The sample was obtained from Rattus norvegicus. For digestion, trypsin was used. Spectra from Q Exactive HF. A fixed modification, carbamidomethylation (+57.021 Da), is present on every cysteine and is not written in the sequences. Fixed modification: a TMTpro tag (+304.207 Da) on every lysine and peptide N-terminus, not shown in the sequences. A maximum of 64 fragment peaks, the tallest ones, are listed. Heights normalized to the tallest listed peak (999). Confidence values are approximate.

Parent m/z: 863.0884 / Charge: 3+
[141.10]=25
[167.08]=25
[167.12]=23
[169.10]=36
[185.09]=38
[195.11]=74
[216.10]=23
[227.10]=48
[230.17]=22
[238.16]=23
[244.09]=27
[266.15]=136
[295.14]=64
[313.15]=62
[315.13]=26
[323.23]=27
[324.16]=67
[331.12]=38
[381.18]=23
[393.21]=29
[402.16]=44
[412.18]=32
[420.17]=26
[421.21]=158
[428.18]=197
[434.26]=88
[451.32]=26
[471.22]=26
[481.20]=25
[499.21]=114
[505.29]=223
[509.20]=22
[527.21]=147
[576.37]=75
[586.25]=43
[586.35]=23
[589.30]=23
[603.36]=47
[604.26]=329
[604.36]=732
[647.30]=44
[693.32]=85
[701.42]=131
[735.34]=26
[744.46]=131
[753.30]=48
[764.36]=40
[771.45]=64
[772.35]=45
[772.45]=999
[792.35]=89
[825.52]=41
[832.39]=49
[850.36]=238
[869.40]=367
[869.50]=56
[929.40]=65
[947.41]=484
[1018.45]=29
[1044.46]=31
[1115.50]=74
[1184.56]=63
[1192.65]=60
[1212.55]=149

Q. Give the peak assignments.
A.
- 772.45: b5
- 604.36: b3
- 869.40: y9
- 604.26: y6
- 505.29: b2
- 428.18: int PSQD
- 421.21: int PPPE
- 527.21: int PEGQD
- 266.15: int PAP
- 744.46: a5
- 701.42: b4
- 499.21: int PSQDA
- 434.26: b1
- 576.37: a3
- 195.11: int PP
- 324.16: int PPE
- 295.14: int PSQ-H2O
- 313.15: int PSQ
- 1192.65: b9
- 869.50: b6
- 227.10: int PE
- 772.35: y8
- 647.30: int PPPEPE
- 402.16: y4-H2O
- 586.25: y6-H2O
- 185.09: int PS
- 331.12: int SQD
- 169.10: int PA
- 412.18: int PEGQ
- 244.09: int QD
- 420.17: y4
- 315.13: int EGQ
- 141.10: int PA-CO
- 167.08: int PS-H2O
- 381.18: int DPPA
- 167.12: int PP-CO
- 589.30: int PAPPPE
- 216.10: int SQ
- 586.35: b3-H2O

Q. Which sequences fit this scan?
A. EAVPAPPPEPEGQDPPAPSQDAS
P(correct): 99%
Other candidates: none

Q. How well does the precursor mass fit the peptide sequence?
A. Theoretical m/z 863.0876; mass error +0.9 ppm.

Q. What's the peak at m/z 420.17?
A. Assignment for m/z 420.17: y4, i.e. the last 4 residues (QDAS), charge 1+.